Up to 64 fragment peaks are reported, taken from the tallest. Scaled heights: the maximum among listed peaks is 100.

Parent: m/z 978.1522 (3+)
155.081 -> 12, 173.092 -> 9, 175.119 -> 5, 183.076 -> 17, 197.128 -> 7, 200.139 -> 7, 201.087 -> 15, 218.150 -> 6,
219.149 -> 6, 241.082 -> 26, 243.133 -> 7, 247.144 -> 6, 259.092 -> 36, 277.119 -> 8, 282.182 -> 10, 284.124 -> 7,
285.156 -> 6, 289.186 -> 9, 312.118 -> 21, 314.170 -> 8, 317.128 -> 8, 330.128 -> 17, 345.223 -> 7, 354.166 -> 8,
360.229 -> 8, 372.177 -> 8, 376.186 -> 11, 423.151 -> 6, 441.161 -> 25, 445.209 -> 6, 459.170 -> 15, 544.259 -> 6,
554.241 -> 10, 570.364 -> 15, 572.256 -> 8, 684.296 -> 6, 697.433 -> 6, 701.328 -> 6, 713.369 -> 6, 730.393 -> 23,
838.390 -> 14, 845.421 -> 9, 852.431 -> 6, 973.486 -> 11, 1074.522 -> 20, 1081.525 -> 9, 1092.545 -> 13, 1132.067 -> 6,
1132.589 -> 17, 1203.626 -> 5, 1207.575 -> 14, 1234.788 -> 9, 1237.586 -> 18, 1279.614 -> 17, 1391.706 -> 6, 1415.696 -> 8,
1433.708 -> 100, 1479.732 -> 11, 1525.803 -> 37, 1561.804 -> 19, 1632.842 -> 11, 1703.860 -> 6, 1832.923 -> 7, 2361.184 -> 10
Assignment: EAEEIVNAMIEAAKPVYTQDC[Carbamidomethyl]PLAAAK (99%)
Modifications: carbamidomethylation on C21
Neutral mass: 2931.435 Da
Explained peaks:
- a2, 173.092
- b2-H2O, 183.076
- internal-PV, 197.128
- y2-H2O, 200.139
- b2, 201.087
- y2, 218.150
- internal-EE-H2O, 241.082
- internal-EI, 243.133
- internal-EE, 259.092
- internal-PLA, 282.182
- internal-VNA, 285.156
- y3, 289.186
- b3-H2O, 312.118
- internal-IEA, 314.170
- internal-NAM, 317.128
- b3, 330.128
- internal-EEI-H2O, 354.166
- y4, 360.229
- internal-EEI, 372.177
- b4-H2O, 441.161
- internal-AMIE, 445.209
- b4, 459.170
- a5, 544.259
- b5-H2O, 554.241
- y6, 570.364
- b5, 572.256
- y7-NH3, 713.369
- y7, 730.393
- b8-H2O, 838.390
- y8, 845.421
- y16 2+, 852.431
- y9, 973.486
- y10, 1074.522
- y11, 1237.586
- y13-H2O, 1415.696
- y13, 1433.708
- y14, 1561.804
- y15, 1632.842
- y16, 1703.860
- y17, 1832.923
- y22, 2361.184

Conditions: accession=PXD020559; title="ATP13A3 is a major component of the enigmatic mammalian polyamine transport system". Sampled organism(s): Cricetulus griseus. Recorded for this sample: strain: CHO cells; material: cells; extract: membrane fraction. Digest: trypsin. Tandem mass spectra were obtained on Q Exactive HF. The peak lists were processed by MaxQuant, which moves fragments of known charge to their 1+ m/z.